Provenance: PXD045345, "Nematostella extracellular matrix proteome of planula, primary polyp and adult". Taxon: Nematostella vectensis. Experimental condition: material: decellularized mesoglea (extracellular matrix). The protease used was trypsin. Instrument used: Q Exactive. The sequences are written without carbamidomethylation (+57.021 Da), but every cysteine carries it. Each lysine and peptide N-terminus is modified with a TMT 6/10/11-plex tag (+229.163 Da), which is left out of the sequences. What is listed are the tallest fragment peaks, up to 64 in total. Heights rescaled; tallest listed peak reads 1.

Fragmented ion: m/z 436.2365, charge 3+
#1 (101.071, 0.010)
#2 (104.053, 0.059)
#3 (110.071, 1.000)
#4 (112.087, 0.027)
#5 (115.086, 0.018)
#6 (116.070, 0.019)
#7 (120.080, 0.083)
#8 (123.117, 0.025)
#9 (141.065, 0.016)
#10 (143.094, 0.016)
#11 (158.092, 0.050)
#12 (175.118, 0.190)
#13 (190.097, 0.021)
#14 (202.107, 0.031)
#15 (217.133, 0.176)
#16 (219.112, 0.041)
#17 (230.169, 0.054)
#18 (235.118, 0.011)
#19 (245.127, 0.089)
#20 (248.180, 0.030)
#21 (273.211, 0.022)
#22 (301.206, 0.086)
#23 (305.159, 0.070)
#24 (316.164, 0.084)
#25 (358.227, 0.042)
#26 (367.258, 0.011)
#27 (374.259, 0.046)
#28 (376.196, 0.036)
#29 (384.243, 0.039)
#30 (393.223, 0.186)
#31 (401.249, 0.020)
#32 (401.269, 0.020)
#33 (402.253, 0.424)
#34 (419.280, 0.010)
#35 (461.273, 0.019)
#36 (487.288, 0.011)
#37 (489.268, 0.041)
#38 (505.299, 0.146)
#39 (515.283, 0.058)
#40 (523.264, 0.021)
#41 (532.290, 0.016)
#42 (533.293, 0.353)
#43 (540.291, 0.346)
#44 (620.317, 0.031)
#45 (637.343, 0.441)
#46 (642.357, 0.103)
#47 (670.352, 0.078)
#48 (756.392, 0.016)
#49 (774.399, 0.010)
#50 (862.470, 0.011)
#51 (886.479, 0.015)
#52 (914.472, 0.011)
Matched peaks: 104.053 [imm M], 110.071 [imm H], 112.087 [imm R-NH3], 120.080 [imm F], 158.092 [y1-NH3], 175.118 [y1], 217.133 [internal PF-CO], 219.112 [internal FA], 230.169 [whole tag], 235.118 [internal HP], 245.127 [internal PF], 273.211 [a1], 301.206 [b1], 305.159 [y2-NH3], 316.164 [internal PFA], 374.259 [a2], 376.196 [y3-NH3], 384.243 [b2-H2O], 393.223 [y3], 402.253 [b2], 505.299 [a3], 515.283 [b3-H2O], 523.264 [y4-NH3], 533.293 [b3], 540.291 [y4], 620.317 [y5-NH3], 637.343 [y5], 642.357 [a4], 670.352 [b4], 774.399 [y6], 886.479 [a6], 914.472 [b6]
Possible sequences:
1. ATMHPFAFR	0.99
PTMs: only the fixed ones
Error: +1.7 ppm
Matched intensity: 92%
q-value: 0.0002
From protein: peptidylglycine monooxygenase (NEMVEDRAFT_v1g172604, A7SNT2)
Residues: 182-190